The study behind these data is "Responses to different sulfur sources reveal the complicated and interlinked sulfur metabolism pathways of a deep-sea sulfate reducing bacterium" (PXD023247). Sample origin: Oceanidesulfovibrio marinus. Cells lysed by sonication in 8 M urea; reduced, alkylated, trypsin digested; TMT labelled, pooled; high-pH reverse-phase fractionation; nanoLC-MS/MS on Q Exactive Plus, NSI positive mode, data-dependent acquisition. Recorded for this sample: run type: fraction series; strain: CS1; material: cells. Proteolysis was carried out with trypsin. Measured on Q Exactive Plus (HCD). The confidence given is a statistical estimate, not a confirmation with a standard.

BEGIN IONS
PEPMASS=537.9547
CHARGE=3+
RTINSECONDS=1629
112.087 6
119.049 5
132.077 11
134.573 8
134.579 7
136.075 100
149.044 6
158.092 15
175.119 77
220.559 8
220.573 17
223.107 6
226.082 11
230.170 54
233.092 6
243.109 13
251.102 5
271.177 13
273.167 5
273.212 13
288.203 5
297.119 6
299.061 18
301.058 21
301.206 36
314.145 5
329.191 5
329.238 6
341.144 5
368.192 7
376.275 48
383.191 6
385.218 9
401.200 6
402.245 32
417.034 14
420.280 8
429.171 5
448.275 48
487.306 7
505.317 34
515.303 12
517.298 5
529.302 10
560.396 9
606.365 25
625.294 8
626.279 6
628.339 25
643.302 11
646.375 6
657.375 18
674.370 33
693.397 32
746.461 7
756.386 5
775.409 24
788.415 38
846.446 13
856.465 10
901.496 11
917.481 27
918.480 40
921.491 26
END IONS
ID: NQADTLIYSTEK(+229.16), 0.99
Mods: a TMT 6/10/11-plex tag on K12; Elemental formula: C67[13C]4H115N16[15N]O25; Calculated monoisotopic mass: 1610.8355 Da; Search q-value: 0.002; Taxon: Oceanidesulfovibrio marinus; Neutral mass: 1610.842 Da; Order taken from the database: N1-Q2, T5-L6
Fragment matches:
| m/z | ion |
|---|---|
| 376.275 | y1 |
| 505.317 | y2 |
| 606.365 | y3 |
| 693.397 | y4 |
| 856.465 | y5 |
| 243.109 | b2 |
| 314.145 | b3 |
| 429.171 | b4 |
| 643.302 | b6 |
| 756.386 | b7 |
| 487.306 | y2-H2O |
| 226.082 | b2-NH3 |
| 297.119 | b3-NH3 |
| 625.294 | b6-H2O |
| 626.279 | b6-NH3 |
| 401.200 | int ADTL |
| 136.075 | imm(Y) |
| 230.170 | tag ion |